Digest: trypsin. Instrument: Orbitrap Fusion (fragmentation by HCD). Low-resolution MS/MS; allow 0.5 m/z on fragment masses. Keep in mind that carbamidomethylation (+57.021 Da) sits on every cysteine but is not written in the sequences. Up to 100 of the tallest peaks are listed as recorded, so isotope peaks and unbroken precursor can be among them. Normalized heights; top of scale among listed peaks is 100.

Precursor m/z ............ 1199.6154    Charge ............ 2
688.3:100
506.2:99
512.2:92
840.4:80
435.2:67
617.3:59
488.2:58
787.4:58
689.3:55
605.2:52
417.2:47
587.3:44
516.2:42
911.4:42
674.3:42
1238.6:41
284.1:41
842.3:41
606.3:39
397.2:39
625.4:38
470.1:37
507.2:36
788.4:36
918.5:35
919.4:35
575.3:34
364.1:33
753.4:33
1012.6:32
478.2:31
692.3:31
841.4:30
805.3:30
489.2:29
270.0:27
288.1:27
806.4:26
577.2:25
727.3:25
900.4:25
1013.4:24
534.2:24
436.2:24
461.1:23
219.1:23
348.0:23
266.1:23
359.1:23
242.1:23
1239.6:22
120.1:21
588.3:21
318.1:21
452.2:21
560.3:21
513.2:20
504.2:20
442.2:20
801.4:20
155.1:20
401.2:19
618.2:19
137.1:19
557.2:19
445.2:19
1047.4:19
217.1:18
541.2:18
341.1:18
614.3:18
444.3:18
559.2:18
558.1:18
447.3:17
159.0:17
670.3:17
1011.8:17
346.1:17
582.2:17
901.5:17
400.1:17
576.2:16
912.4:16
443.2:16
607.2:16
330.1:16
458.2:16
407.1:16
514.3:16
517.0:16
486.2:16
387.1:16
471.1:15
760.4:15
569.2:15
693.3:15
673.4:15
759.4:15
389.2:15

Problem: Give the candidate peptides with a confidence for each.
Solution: ASEFAVSLLQNPETASQIDIEK(+8.01) (confidence 99%)

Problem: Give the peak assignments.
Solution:
- y1, 155.1
- y2, 284.1
- y3, 397.2
- y4, 512.2
- y5, 625.4
- y6, 753.4
- y7, 840.4
- y8, 911.4
- y9, 1012.6
- y11, 1238.6
- b2, 159.0
- b3, 288.1
- b4, 435.2
- b5, 506.2
- b6, 605.2
- b7, 692.3
- b8, 805.3
- b9, 918.5
- y1-H2O, 137.1
- y2-H2O, 266.1
- b3-H2O, 270.0
- b4-H2O, 417.2
- b5-H2O, 488.2
- b6-H2O, 587.3
- b7-H2O, 674.3
- b8-H2O, 787.4
- b9-H2O, 900.4
- a4, 407.1
- a5, 478.2
- a6, 577.2
- immonium F, 120.1
- b4 isotope, 436.2
- b5 isotope, 507.2
- y4 isotope, 513.2
- b6-H2O isotope, 588.3
- b7 isotope, 693.3
- b8-H2O isotope, 788.4
- y7 isotope, 841.4
- b9-H2O isotope, 901.5
- y8 isotope, 912.4
- y9 isotope, 1013.4

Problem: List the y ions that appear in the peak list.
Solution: y1, y2, y3, y4, y5, y6, y7, y8, y9 and y11.

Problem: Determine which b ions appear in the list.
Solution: b2, b3, b4, b5, b6, b7, b8 and b9.